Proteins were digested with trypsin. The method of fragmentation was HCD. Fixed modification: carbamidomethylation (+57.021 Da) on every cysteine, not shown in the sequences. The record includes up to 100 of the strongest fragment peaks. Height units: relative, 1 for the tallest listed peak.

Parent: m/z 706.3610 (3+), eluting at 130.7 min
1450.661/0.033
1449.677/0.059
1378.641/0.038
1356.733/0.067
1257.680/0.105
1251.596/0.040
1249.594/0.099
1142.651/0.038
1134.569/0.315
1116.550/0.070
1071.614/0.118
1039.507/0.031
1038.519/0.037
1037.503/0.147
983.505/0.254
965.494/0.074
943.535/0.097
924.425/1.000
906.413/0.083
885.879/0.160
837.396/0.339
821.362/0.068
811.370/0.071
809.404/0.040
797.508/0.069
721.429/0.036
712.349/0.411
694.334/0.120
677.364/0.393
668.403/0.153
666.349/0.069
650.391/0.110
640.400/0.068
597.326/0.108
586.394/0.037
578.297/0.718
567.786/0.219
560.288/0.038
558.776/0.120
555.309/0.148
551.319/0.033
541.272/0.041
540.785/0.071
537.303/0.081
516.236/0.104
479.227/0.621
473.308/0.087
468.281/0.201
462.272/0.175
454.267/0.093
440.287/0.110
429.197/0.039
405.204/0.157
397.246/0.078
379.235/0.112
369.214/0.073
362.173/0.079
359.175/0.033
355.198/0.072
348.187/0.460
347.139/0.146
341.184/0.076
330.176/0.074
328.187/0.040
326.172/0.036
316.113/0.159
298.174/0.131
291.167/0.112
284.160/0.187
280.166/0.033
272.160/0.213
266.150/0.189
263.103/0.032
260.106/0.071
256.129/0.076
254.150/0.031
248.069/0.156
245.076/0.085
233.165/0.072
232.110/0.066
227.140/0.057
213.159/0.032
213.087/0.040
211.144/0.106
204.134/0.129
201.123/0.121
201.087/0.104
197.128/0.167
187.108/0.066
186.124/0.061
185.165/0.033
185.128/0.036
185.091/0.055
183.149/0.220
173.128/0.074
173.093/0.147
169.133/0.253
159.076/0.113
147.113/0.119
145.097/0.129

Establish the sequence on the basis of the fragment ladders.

Precursor neutral mass is 2116.061 Da (m/z 706.3610, charge state 3+).

y series read C-terminus first; origin at water plus a proton (19.018):
y1 147.113: +128.095 = K
y2 204.134: +57.021 = G
y3 291.167: +87.033 = S
y4 348.187: +57.020 = G
y5 479.227: +131.040 = M
y6 578.297: +99.070 = V
y7 677.364: +99.067 = V
y8 837.396: +160.032 = C(+57.02)
y9 924.425: +87.029 = S
y10 1037.503: +113.078 = L/I
y11 1134.569: +97.066 = P
y12 1249.594: +115.025 = D
y13 1378.641: +129.047 = E
y14 1449.677: +71.036 = A
What remains between the final y ion and the whole peptide (MH+)? 667.39 = a gap, left open

b-ion series, N-terminus onward, starting at 1.007 (a proton):
b2 159.076: +158.069 = perhaps A + S, or G + T (order unknown)
b3 272.160: +113.084 = L/I
b4 369.214: +97.054 = P
b5 468.281: +99.067 = V
b6 555.309: +87.028 = S
b7 668.403: +113.094 = L/I
b(n) 983.505: +315.102 = perhaps E + W (order unknown)

From these steps alone: [gap 158.069]LPVSLAEDPLSCVVMGSGK. L = Leu or Ile.

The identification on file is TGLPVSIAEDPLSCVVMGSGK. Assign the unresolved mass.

158.069 = TG (calculated 158.069)
Peptide mass: 2116.054 Da (calculated).

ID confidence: 0.99
Fragment ions: y1 (147.113) | y2 (204.134) | y3 (291.167) | y4 (348.187) | y5 (479.227) | y6 (578.297) | y7 (677.364) | y8 (837.396) | y9 (924.425) | y10 (1037.503) | y11 (1134.569) | y11²⁺ (567.786) | y12 (1249.594) | y13 (1378.641) | y14 (1449.677) | b2 (159.076) | b3 (272.160) | b4 (369.214) | b5 (468.281) | b6 (555.309) | b7 (668.403) | b10 (983.505) | y2-H2O (186.124) | y2-NH3 (187.108) | y4-H2O (330.176) | y6-H2O (560.288) | y9-H2O (906.413) | y11-H2O (1116.550) | y11-H2O²⁺ (558.776) | b3-H2O (254.150) | b6-H2O (537.303) | b7-H2O (650.391) | b8-H2O (721.429) | b10-H2O (965.494) | a5 (440.287) | a7 (640.400) | internal PV-CO (169.133) | internal AE-CO (173.093) | internal SI-CO (173.128) | internal LP-CO (183.149) | internal DP-CO (185.091) | internal IA (185.128) | internal PV (197.128) | internal AE (201.087) | internal SI (201.123) | internal LP (211.144) | internal DP (213.087) | internal CV-CO (232.110) | internal ED (245.076) | internal SC (248.069) | internal CV (260.106) | internal PVS-H2O (266.150) | internal PLS-H2O (280.166) | internal PVS (284.160) | internal PLS (298.174) | internal AED (316.113) | internal DPL (326.172) | internal SCV (347.139) | internal CVV (359.175) | internal LPVS (397.246) | internal IAED (429.197) | internal PVSIAE (597.326)